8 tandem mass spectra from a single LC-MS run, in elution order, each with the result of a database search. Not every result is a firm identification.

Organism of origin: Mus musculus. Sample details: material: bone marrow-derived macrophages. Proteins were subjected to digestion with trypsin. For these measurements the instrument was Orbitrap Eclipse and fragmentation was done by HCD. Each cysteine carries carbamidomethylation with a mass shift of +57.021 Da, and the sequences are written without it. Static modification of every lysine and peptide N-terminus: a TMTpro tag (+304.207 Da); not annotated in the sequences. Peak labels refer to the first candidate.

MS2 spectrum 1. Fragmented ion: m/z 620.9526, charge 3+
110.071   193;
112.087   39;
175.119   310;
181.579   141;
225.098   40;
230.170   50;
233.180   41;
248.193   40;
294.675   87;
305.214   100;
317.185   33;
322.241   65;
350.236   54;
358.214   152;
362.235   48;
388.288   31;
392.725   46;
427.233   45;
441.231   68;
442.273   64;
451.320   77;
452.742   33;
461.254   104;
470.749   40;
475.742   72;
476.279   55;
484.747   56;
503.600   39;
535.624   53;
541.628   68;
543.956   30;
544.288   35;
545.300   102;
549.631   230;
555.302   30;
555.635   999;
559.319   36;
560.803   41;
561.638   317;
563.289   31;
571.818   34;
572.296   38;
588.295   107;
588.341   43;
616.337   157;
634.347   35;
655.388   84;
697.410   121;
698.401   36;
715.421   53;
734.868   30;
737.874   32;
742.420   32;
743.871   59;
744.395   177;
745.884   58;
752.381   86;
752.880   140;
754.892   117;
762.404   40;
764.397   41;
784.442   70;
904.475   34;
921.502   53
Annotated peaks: 110.07: immonium H | 112.09: immonium R-NH3 | 175.12: y1 | 305.21: whole tag | 358.21: y6++ | 362.24: b1 | 392.73: y7-H3PO4++ | 441.23: b6-H3PO4++ | 461.25: y8-H3PO4++ | 476.28: b2 | 545.30: b3-H3PO4 | 560.80: y10-H3PO4++ | 588.30: parent-H3PO4+++ | 616.34: b4-H3PO4 | 697.41: y6-H2O | 715.42: y6 | 744.40: b5-H3PO4 | 784.44: y7-H3PO4 | 921.50: y8-H3PO4
Best candidate: GNS(ph)AQHS(ph)PSSLRR
Match confidence: 95%
Not ruled out: nothing close
PTMs: phosphorylation on S3 and phosphorylation on S7
Chemical formula: C63[13C]7H120N24[15N]2O29P2
Protein match: Endonuclease/exonuclease/phosphatase family domain-containing protein 1 (Eepd1, Q3TGW2)
Location: 104-116
Precursor neutral mass: 1859.836 Da

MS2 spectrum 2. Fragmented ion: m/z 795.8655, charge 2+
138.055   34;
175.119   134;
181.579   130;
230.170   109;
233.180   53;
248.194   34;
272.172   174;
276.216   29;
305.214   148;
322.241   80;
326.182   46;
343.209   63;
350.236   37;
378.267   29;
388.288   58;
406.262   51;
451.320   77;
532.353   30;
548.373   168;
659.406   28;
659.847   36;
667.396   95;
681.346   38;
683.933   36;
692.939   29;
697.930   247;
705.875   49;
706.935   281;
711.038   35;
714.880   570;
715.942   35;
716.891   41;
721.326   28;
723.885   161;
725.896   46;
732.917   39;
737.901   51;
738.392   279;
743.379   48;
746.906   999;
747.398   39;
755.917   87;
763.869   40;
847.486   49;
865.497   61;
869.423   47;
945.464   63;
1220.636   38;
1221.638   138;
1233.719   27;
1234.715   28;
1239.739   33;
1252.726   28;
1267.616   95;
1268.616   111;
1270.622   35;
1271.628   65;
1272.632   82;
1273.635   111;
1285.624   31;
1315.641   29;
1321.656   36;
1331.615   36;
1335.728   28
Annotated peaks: 175.12: y1 | 305.21: whole tag | 326.18: y3-NH3 | 343.21: y3 | 378.27: a1 | 406.26: b1 | 743.38: y7 | 763.87: parent-CH4SO++ | 869.42: y9-H3PO4
Best candidate: TAM(ox)GS(ph)NQASPAR
Match confidence: 80%
Not ruled out: TAM(ox)GSNQAS(ph)PAR (prob. 10%)
Too few site-determining ions to place the modification firmly.
Protein match: Protein Niban 1 (Niban1, Q3UW53)
Location: 587-598
Precursor neutral mass: 1589.716 Da

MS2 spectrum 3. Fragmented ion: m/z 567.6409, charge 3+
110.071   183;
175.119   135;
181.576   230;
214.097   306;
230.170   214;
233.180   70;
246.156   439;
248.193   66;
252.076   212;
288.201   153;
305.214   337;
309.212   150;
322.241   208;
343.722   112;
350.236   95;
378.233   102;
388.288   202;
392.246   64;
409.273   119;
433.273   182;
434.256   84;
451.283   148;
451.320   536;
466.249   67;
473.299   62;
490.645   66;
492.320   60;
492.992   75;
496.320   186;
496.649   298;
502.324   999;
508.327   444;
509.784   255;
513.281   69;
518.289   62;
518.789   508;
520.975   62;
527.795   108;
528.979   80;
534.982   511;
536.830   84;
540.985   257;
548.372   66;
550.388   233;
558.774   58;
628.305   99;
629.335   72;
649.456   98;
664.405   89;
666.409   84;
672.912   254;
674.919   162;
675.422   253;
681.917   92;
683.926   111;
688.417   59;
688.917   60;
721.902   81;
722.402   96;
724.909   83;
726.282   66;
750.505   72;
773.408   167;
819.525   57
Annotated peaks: 305.21: whole tag | 309.21: b2++ | 343.72: b3-H3PO4++ | 451.32: y1 | 534.98: parent-H3PO4+++ | 550.39: y2 | 649.46: y3 | 750.51: y4 | 819.53: y5-H3PO4
Best candidate: RRS(ph)S(ph)TVVK
Match confidence: 90%
Not ruled out: RRS(ph)ST(ph)VVK (prob. 10%)
Too few site-determining ions to place the modification firmly.
PTMs: phosphorylation on S3 and phosphorylation on S4
Chemical formula: C54[13C]14H125N17[15N]4O24P2
Protein match: Serine/threonine-protein kinase D3 (Prkd3, Q8K1Y2)
Location: 412-419
Precursor neutral mass: 1699.901 Da

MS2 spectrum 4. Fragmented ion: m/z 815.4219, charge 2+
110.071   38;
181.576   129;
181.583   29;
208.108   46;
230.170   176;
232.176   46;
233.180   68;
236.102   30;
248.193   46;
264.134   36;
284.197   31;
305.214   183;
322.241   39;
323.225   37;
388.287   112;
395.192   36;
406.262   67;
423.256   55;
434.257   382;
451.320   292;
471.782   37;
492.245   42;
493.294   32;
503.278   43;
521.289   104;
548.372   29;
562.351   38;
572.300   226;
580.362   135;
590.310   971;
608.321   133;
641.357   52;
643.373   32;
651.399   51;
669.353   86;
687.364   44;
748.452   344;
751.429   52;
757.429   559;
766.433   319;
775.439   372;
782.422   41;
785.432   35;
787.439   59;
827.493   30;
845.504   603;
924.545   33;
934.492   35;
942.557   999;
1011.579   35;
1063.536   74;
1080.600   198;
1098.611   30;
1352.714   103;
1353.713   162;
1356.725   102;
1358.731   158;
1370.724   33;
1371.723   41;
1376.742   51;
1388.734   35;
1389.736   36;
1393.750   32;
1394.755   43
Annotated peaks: 305.21: whole tag | 395.19: internal-PPAE | 406.26: a1 | 423.26: y5++ | 434.26: b1 | 451.32: y1 | 471.78: y6++ | 492.25: internal-PPPAE | 493.29: a2 | 503.28: b2-H2O | 521.29: b2 | 562.35: y2-H2O | 580.36: y2 | 590.31: b3-H3PO4 | 651.40: y3 | 687.36: b4-H3PO4 | 748.45: y4 | 766.43: parent-H3PO4++ | 827.49: y5-H2O | 845.50: y5 | 924.55: y6-H2O | 942.56: y6 | 1011.58: y7-H3PO4 | 1098.61: y8-H3PO4
Best candidate: ESS(ph)PPPAEK
Match confidence: 99%
Not ruled out: nothing close
PTMs: phosphorylation on S3
Chemical formula: C56[13C]14H115N12[15N]4O25P
Protein match: B-cell linker protein (Blnk, Q9QUN3)
Location: 194-202
Precursor neutral mass: 1628.829 Da

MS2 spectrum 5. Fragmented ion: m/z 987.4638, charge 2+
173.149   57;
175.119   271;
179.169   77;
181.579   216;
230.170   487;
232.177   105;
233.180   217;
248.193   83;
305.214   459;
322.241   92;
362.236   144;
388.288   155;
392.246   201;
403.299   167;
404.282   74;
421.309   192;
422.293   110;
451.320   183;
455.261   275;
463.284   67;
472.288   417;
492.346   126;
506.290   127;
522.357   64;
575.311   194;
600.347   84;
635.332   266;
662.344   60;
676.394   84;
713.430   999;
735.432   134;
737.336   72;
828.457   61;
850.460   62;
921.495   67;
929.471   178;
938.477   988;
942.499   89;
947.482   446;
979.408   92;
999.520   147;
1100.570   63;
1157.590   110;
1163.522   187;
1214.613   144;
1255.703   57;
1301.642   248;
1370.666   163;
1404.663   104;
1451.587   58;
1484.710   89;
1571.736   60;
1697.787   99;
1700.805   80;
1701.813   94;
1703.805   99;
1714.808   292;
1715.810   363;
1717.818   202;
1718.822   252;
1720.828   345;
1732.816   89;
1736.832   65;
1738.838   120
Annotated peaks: 175.12: y1 | 305.21: whole tag | 392.25: b1 | 455.26: y4-NH3 | 472.29: y4 | 506.29: b2 | 575.31: b3-H3PO4 | 600.35: y5 | 662.34: b4-H3PO4 | 713.43: y6 | 828.46: y7 | 938.48: parent-H3PO4++ | 942.50: y9 | 999.52: y10 | 1100.57: y11 | 1157.59: y12 | 1163.52: b11-H3PO4 | 1214.61: y13 | 1301.64: y14 | 1370.67: y15-H3PO4 | 1404.66: b13-H3PO4 | 1484.71: y16-H3PO4
Best candidate: SNS(ph)SGGTGGGDLQPSLR
Match confidence: 98%
Not ruled out: nothing close
PTMs: phosphorylation on S3
Chemical formula: C70[13C]7H130N23[15N]2O33P
Protein match: Ankyrin repeat domain 50 (Ankrd50, F7BE84)
Location: 1098-1114
Precursor neutral mass: 1972.913 Da

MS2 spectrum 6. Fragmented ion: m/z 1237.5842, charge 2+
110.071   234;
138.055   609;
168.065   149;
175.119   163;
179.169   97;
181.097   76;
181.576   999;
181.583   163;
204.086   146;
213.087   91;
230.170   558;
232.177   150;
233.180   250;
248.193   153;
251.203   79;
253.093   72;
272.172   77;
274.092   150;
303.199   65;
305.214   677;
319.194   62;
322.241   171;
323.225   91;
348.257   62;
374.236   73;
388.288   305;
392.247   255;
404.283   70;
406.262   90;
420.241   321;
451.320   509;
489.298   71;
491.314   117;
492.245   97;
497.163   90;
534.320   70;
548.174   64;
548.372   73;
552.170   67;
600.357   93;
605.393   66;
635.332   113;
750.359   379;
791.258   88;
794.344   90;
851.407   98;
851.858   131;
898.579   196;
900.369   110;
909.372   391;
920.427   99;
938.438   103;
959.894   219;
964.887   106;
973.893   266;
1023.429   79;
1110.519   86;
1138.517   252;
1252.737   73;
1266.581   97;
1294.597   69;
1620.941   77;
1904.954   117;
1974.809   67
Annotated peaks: 110.07: immonium H | 175.12: y1 | 272.17: y2 | 305.21: whole tag | 392.25: b1 | 491.31: b2
Best candidate: SVTHS(ph)KQS(ph)M(ox)TTETPR
Match confidence: 35%
Not ruled out: SVT(ph)HS(ph)KQSM(ox)TTETPR (prob. 15%); SVTHS(ph)KQSM(ox)TTET(ph)PR (prob. 10%); SVT(ph)HSKQS(ph)M(ox)TTETPR (prob. 10%); none of these (prob. 30%)
Too few site-determining ions to place the modification firmly.
Precursor neutral mass: 2473.154 Da

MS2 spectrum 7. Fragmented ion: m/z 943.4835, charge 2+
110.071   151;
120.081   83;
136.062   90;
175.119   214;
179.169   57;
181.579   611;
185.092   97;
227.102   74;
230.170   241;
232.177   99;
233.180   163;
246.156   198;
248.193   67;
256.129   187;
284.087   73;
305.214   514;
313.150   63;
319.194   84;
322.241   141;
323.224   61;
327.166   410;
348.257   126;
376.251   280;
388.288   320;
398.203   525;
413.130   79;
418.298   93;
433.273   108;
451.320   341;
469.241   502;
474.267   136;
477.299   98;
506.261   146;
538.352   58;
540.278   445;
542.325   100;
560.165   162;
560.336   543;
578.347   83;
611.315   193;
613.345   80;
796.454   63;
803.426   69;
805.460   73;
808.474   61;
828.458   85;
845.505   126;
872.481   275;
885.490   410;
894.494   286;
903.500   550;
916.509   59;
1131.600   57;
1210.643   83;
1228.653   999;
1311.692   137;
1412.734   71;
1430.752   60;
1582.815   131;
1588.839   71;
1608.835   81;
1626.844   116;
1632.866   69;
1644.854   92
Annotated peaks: 175.12: y1 | 246.16: y2 | 305.21: whole tag | 313.15: internal-PSQ | 348.26: a1 | 376.25: b1 | 474.27: y4 | 477.30: b2 | 560.34: b3-H3PO4 | 803.43: y7 | 872.48: b6-H3PO4 | 894.49: parent-H3PO4++ | 916.51: y8 | 1131.60: y10 | 1210.64: y11-H2O | 1228.65: y11 | 1311.69: y12-H3PO4 | 1412.73: y13-H3PO4
Best candidate: ATT(ph)PSQLSIEVEAR
Match confidence: 98%
Not ruled out: nothing close
PTMs: phosphorylation on T3
Chemical formula: C71[13C]7H134N19[15N]2O30P
Protein match: NHS-like protein 2 (Nhsl2, B1AXH1)
Location: 683-696
Precursor neutral mass: 1884.952 Da

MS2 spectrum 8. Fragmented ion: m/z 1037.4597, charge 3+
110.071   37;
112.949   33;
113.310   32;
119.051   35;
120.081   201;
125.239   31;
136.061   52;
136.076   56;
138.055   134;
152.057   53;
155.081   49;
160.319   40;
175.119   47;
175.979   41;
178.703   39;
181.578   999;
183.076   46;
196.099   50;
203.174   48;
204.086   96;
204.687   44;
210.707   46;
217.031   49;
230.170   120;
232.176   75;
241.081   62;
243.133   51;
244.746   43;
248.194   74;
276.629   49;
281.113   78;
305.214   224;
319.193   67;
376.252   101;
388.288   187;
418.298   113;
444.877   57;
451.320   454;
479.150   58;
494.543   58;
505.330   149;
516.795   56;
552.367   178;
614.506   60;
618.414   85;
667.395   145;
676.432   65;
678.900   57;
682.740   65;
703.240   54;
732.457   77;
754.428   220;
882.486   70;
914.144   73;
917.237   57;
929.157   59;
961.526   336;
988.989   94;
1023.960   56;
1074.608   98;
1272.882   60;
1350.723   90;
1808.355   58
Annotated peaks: 120.08: immonium F | 305.21: whole tag | 418.30: b1 | 451.32: y1 | 505.33: b2 | 552.37: y2 | 618.41: b3 | 667.40: y3 | 732.46: b4 | 754.43: y4 | 882.49: y5 | 961.53: b6 | 1074.61: b7 | 1350.72: b9
Best candidate: LSLNNDIFEADS(ph)DS(ph)DQQSDTK
Match confidence: 99%
Not ruled out: nothing close
PTMs: phosphorylation on S12 and phosphorylation on S14
Chemical formula: C111[13C]14H200N28[15N]4O55P2
Protein match: M-phase phosphoprotein 8 (Mphosph8, Q3TYA6)
Location: 125-145
Precursor neutral mass: 3109.357 Da